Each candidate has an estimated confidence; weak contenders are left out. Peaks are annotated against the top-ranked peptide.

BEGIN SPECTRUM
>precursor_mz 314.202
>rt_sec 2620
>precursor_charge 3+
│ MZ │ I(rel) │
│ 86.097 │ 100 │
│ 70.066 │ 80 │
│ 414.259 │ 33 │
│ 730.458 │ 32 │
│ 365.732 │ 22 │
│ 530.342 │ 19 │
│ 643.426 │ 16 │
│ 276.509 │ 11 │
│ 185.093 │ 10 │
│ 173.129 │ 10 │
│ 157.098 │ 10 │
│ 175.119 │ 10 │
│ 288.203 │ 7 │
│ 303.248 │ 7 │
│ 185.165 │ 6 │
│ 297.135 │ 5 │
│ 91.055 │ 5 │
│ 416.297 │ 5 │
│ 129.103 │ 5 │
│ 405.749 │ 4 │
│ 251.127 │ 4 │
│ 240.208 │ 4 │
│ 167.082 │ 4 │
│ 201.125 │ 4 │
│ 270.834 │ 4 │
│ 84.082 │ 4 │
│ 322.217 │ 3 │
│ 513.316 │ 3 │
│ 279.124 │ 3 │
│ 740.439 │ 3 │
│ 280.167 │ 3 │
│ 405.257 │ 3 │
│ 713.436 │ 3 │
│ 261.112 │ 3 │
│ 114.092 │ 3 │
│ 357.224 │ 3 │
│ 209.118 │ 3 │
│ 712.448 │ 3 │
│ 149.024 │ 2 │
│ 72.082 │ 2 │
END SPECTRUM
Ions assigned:
- P immonium, 70.066
- K-NH3 immonium, 84.082
- L/I immonium, 86.097
- int(PS-CO), 157.098
- int(PS-H2O), 167.082
- int(SL-CO), 173.129
- y1, 175.119
- int(PS), 185.093
- int(SL), 201.125
- y7 3+, 276.509
- b3-H2O, 280.167
- y2, 288.203
- y5 2+, 322.217
- y6 2+, 365.732
- y7-H2O 2+, 405.257
- y7-NH3 2+, 405.749
- y7 2+, 414.259
- y3, 416.297
- y4-NH3, 513.316
- y4, 530.342
- y5, 643.426
- y6-H2O, 712.448
- y6-NH3, 713.436
- y6, 730.458
Putative peptide: LPSLNKLR, 99%
Theoretical neutral mass: 939.5866 Da; Explained intensity: 87%; Cleavages seen: 7 of 7; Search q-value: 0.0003; Stretches of unproven order: none

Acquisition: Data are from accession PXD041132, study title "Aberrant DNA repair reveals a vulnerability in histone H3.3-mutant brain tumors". Sample source (organism): Homo sapiens. Sample conditions: strain: U2OS; material: cells (histone gel bands from total extract). The protein sample was treated with trypsin for digestion. Fragmentation by HCD; spectra measured on Q Exactive HF.